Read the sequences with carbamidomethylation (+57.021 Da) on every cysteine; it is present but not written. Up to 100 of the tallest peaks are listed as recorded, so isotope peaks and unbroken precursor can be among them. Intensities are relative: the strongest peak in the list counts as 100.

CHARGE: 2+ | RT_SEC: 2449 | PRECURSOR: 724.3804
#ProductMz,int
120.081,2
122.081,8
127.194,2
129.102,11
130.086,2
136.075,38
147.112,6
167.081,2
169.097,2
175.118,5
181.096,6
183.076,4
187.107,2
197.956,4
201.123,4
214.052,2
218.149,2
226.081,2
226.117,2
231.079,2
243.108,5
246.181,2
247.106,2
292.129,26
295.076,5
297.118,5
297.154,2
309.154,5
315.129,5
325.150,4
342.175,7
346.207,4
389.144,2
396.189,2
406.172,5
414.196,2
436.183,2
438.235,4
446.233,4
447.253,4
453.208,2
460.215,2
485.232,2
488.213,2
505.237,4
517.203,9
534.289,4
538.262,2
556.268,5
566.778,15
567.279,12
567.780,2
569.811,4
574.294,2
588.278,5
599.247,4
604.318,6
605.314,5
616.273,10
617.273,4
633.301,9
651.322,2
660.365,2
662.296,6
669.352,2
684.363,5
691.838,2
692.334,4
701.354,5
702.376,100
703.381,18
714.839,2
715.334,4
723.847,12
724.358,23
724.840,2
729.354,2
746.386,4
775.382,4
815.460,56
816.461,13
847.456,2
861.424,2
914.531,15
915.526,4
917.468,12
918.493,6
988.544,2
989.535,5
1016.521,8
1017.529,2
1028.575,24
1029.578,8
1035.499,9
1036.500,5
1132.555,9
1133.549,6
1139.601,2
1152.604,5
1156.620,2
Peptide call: GAYQNVIPASTGAAK
How sure: near certain, 99%
PTMs: none
Calculated monoisotopic mass: 1446.7467 Da
Error: -0.3 ppm
Intensity explained: 60%
From protein: glyceraldehyde-3-phosphate dehydrogenase (phosphorylating) (tdh1, A0A2B4RUH2)
Protein positions: 191-205
Species: Stylophora pistillata
Residues the ladder does not order: G1-Y3, G12-A13
Peak assignments:
129.102 y1-H2O
130.086 y1-NH3
136.075 immonium Y
147.112 y1
169.097 internal-PA
201.123 y2-NH3
218.149 y2
243.108 internal-QN
292.129 b3
342.175 internal-QNV
346.207 y4
406.172 internal-YQN
414.196 internal-PASTG
447.253 y5
485.232 internal-PASTGA
505.237 internal-YQNV
517.203 b5-NH3
534.289 y6
569.811 y12-H2O++
605.314 y7
616.273 b6-NH3
617.273 b6-NH3 M+1
633.301 b6
684.363 y8-H2O
702.376 y8
703.381 y8 M+1
729.354 b7-NH3
746.386 b7
815.460 y9
816.461 y9 M+1
914.531 y10
915.526 y10 M+1
1028.575 y11
1029.578 y11 M+1
1139.601 y12-NH3
1156.620 y12
Further peaks fit a co-eluting peptide: EANPPYIGDDEVK/2 at m/z 723.84, with y2 246.181, b3 315.129, y6 662.296, y7 775.382, y9 1035.499, y10 1132.555

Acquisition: organism=Stylophora pistillata. Peptides were produced with trypsin as the protease. Dissociation method: HCD.